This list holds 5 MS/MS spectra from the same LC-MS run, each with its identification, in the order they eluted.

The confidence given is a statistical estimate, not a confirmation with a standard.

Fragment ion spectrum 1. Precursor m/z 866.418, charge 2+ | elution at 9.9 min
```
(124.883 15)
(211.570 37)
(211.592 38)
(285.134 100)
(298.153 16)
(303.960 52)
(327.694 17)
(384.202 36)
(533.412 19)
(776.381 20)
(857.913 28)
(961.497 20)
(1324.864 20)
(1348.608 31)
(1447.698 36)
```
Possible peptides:
* FHVEEEGKGKDASGNK (90%)
Monoisotopic mass: 1730.8224 Da
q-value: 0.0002
Protein: Phosphoglycerate kinase 1 (Pgk1, P09411)
Location: 124-139
Protein's organism: Mus musculus
Neutral mass: 1730.821 Da
Residues the ladder does not order: F1-H2, G7-K8, G9-K16
Explained peaks:
m/z 285.134: b2
m/z 384.202: b3
m/z 776.381: y8
m/z 857.913: parent-NH3++
m/z 961.497: y10
m/z 1348.608: y13
m/z 1447.698: y14

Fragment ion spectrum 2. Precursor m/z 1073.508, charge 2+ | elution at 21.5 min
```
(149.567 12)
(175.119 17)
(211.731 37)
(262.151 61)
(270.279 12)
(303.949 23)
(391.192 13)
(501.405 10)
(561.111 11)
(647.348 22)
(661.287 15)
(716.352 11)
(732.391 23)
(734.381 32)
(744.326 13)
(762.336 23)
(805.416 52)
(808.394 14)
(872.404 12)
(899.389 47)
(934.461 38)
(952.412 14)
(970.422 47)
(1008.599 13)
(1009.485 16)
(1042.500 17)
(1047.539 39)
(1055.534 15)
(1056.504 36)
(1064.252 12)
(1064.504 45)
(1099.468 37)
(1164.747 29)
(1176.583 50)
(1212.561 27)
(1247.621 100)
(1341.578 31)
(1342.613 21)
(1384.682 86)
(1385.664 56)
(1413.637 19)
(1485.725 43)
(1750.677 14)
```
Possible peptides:
* [Gln->pyro-Glu]-QKYEETHAELEASQKESR (99%)
Monoisotopic mass: 2144.9974 Da
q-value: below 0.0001
Protein: Myosin-1 (Myh1, Q5SX40)
Location: 1465-1482
Protein's organism: Mus musculus
Neutral mass: 2145.001 Da
Residues the ladder does not order: Q1-Y3, Q14-K15
Explained peaks:
m/z 175.119: y1
m/z 262.151: y2
m/z 391.192: y3
m/z 647.348: y5
m/z 661.287: b5
m/z 734.381: y6
m/z 744.326: b6-H2O
m/z 762.336: b6
m/z 805.416: y7
m/z 872.404: y15++
m/z 899.389: b7
m/z 934.461: y8
m/z 952.412: b8-H2O
m/z 970.422: b8
m/z 1009.485: y17-NH3++
m/z 1047.539: y9
m/z 1064.504: parent-H2O++
m/z 1099.468: b9
m/z 1176.583: y10
m/z 1212.561: b10
m/z 1247.621: y11
m/z 1341.578: b11
m/z 1384.682: y12
m/z 1485.725: y13

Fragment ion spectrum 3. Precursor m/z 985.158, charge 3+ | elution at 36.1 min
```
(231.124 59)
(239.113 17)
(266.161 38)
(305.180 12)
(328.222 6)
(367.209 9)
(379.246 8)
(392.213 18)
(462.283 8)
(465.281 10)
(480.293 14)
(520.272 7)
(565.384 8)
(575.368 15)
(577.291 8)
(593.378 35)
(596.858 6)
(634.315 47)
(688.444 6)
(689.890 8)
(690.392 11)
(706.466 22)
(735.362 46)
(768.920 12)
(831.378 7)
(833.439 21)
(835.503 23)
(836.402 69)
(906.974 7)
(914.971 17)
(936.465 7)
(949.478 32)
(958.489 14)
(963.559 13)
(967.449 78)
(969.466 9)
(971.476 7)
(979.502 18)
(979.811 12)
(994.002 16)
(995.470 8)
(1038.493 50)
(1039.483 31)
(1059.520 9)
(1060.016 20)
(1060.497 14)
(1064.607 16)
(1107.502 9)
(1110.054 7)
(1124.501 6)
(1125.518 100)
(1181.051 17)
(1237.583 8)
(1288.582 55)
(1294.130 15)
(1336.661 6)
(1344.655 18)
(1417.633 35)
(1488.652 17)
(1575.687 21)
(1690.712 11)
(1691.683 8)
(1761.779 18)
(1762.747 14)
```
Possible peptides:
* KHTLIIEGATKADSAEYSAMTTGGQSSAK (98%)
Monoisotopic mass: 2952.4499 Da
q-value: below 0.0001
Protein: Myosin-binding protein C, slow-type (Mybpc1, A0A571BEN1)
Location: 384-412
Protein's organism: Mus musculus
Neutral mass: 2952.452 Da
Residues the ladder does not order: K1-H2, G8-A9, S27-K29
Explained peaks:
m/z 239.113: int(HT)
m/z 266.161: b2
m/z 305.180: y3
m/z 328.222: int(TLI)
m/z 367.209: b3
m/z 392.213: y4
m/z 462.283: b4-H2O
m/z 465.281: int(HTLI)
m/z 480.293: b4
m/z 520.272: y5
m/z 565.384: a5
m/z 575.368: b5-H2O
m/z 577.291: y6
m/z 593.378: b5
m/z 596.858: b11++
m/z 634.315: y7
m/z 688.444: b6-H2O
m/z 689.890: b13++
m/z 690.392: b13++ isotope
m/z 706.466: b6
m/z 735.362: y8
m/z 768.920: b15++
m/z 833.439: b16++
m/z 835.503: b7
m/z 836.402: y9
m/z 914.971: b17++
m/z 949.478: b18-H2O++
m/z 958.489: b18++
m/z 963.559: b9
m/z 967.449: y10
m/z 994.002: b19++
m/z 1038.493: y11
m/z 1059.520: b20++
m/z 1060.016: b20++ isotope
m/z 1064.607: b10
m/z 1107.502: y12-H2O
m/z 1110.054: b21++
m/z 1124.501: y23++
m/z 1125.518: y12
m/z 1181.051: y24++
m/z 1237.583: y25++
m/z 1288.582: y13
m/z 1294.130: y26++
m/z 1344.655: y27++
m/z 1417.633: y14
m/z 1488.652: y15
m/z 1575.687: y16
m/z 1690.712: y17
m/z 1761.779: y18

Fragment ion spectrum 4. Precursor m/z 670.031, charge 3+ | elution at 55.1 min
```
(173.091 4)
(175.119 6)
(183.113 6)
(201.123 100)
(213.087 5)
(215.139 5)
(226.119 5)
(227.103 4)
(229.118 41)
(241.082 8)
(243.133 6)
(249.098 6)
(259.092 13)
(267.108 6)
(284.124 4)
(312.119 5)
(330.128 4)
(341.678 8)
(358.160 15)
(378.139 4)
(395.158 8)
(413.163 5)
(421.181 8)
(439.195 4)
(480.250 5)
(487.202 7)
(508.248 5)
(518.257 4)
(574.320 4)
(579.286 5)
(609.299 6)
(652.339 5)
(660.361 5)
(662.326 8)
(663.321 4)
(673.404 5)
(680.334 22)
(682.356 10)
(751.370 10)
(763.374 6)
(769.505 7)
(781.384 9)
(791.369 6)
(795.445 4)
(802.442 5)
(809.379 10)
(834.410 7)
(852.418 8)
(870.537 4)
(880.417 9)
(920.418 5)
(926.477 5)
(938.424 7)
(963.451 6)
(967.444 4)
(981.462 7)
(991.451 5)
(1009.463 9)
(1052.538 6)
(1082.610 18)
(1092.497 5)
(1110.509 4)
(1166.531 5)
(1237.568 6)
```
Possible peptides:
* DKTTVHIMPDTPEVILAK (90%)
Monoisotopic mass: 2007.0711 Da
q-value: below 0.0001
Protein: Nebulin (Neb, A0A571BF58)
Location: 2725-2742
Protein's organism: Mus musculus
Neutral mass: 2007.071 Da
Residues the ladder does not order: D1-T3, T4-H6, P9-D10, T11-K18
Explained peaks:
m/z 173.091: b3++
m/z 201.123: y2-NH3
m/z 226.119: b2-H2O
m/z 227.103: b2-NH3
m/z 341.678: b6++
m/z 682.356: b6
m/z 795.445: b7
m/z 870.537: y8
m/z 926.477: b8
m/z 1082.610: y10

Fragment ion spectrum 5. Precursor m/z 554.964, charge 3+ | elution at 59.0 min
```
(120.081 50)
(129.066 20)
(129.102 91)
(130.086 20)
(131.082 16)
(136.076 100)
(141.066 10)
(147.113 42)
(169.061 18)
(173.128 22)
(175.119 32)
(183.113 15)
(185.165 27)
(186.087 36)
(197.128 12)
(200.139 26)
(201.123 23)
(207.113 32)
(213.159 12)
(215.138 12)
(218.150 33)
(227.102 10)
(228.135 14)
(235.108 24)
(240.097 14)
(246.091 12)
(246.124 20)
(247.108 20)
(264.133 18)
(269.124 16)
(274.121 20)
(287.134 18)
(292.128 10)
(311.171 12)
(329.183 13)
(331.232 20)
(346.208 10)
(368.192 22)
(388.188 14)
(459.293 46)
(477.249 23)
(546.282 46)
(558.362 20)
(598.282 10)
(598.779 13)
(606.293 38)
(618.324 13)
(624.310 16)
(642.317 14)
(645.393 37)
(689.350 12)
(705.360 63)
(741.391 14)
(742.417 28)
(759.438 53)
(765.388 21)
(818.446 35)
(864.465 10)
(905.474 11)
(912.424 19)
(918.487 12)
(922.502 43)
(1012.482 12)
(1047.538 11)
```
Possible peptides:
* GQTVQQVYNSVGALAK (99%)
Monoisotopic mass: 1661.8737 Da
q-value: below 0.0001
Neutral mass: 1661.870 Da
Residues the ladder does not order: G1-Q2, V4-Q6, G12-A13
Explained peaks:
m/z 129.066: int(GA)
m/z 129.102: y1-H2O
m/z 130.086: y1-NH3
m/z 136.076: immonium Y
m/z 147.113: y1
m/z 169.061: b2-NH3
m/z 186.087: b2
m/z 200.139: y2-H2O
m/z 201.123: y2-NH3
m/z 218.150: y2
m/z 228.135: int(VQ)
m/z 269.124: b3-H2O
m/z 287.134: b3
m/z 311.171: int(QTV-H2O)
m/z 329.183: int(QTV)
m/z 331.232: y3
m/z 368.192: b4-H2O
m/z 459.293: y5
m/z 558.362: y6
m/z 624.310: b6-H2O
m/z 642.317: b6
m/z 645.393: y7
m/z 741.391: b7
m/z 742.417: y8-NH3
m/z 759.438: y8
m/z 905.474: y9-NH3
m/z 922.502: y9

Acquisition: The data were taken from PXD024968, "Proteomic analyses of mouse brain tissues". Sample organism: Mus musculus. Enzymatic digestion was performed using trypsin. Fragmentation by HCD; spectra measured on Q Exactive HF.